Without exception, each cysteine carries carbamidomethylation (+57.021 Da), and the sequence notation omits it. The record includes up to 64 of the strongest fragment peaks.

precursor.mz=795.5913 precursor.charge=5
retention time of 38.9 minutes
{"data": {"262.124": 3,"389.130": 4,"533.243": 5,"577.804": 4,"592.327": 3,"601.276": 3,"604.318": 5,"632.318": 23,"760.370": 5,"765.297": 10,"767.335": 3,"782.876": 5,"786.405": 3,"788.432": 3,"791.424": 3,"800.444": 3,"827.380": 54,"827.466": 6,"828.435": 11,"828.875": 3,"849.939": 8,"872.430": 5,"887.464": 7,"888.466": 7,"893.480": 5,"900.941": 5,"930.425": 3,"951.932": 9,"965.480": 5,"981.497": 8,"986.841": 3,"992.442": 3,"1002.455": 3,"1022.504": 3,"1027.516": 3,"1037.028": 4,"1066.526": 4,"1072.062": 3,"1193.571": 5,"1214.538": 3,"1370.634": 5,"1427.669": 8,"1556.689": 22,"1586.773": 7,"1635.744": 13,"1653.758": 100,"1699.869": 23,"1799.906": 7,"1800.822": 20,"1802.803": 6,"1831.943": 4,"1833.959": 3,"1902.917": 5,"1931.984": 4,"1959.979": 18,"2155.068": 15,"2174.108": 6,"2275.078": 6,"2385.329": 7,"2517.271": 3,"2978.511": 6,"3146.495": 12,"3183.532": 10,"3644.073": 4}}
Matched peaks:
- 389.13: int SDAD
- 533.24: b4
- 604.32: a5
- 632.32: b5
- 800.44: a7
- 827.38: y14++
- 828.44: b7
- 888.47: y7
- 1037.03: b18++
- 1370.63: y11
- 1427.67: y12
- 1556.69: y13
- 1586.77: b14
- 1635.74: y14-H2O
- 1653.76: y14
- 1699.87: b15
- 1800.82: y15
- 1931.98: a17
- 1959.98: b17
- 2174.11: b19
- 2275.08: y19
- 3146.50: y27
Call: DRFNVPVSDADIEKLPYITFPEGSEEHTYLHAQR (high, 90%)
Molecular formula: C178H265N47O57 | Calculated mass: 3972.9282 Da | Share of listed intensity explained: 63% | Bond coverage: 13 of 33 | From protein: Pyruvate dehydrogenase E1 component (aceE, P0AFG9) | Position in protein: 423-456 | Species: Escherichia coli

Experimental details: The study's record names Saccharomyces cerevisiae and Escherichia coli str. K-12 substr. W3110. Sample details: extract: newly synthesised protein eluate (amino acid-blocked streptavidin beads). The proteins underwent trypsin digestion. The measurements were made on Bruker Daltonics timsTOF series.